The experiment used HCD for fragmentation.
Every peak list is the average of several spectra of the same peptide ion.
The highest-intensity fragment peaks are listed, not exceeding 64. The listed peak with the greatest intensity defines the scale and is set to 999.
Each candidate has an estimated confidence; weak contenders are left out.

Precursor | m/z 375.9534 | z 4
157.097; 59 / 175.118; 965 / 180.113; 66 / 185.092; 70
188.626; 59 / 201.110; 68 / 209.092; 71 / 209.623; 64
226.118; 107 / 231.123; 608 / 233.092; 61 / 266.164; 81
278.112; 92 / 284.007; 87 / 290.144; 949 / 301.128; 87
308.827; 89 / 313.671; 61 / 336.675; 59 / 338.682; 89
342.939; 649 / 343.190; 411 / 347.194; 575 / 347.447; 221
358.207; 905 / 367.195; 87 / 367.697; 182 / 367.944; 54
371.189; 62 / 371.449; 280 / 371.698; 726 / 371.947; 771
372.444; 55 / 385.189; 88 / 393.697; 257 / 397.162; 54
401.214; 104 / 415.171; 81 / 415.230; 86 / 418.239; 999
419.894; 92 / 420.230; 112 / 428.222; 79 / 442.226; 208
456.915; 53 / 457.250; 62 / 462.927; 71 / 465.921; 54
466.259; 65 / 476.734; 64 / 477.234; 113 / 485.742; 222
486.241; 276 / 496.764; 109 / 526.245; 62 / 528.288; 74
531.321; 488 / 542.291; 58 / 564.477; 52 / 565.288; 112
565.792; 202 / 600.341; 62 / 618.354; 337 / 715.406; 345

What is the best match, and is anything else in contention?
{"DKKHYNPSLKDR": "99%"}

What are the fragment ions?
157.097 → internal PS-CO
175.118 → y1
185.092 → internal PS
201.110 → y3-NH3++
209.623 → y3++
226.118 → b2-H2O
266.164 → y4++
278.112 → internal YN
290.144 → y2
301.128 → internal HY
336.675 → b5++
347.194 → y11++++
347.447 → y11++++ isotope
358.207 → y6++
371.449 → precursor-H2O++++
371.698 → precursor-NH3++++
371.947 → precursor-NH3++++ isotope
385.189 → b6-NH3++
393.697 → b6++
401.214 → y3-NH3
415.171 → internal HYN
415.230 → y7++
418.239 → y3
419.894 → y10+++
420.230 → y10+++ isotope
442.226 → b7++
476.734 → b8-H2O++
485.742 → b8++
496.764 → y8++
531.321 → y4
565.288 → y9++
600.341 → y5-H2O
618.354 → y5
715.406 → y6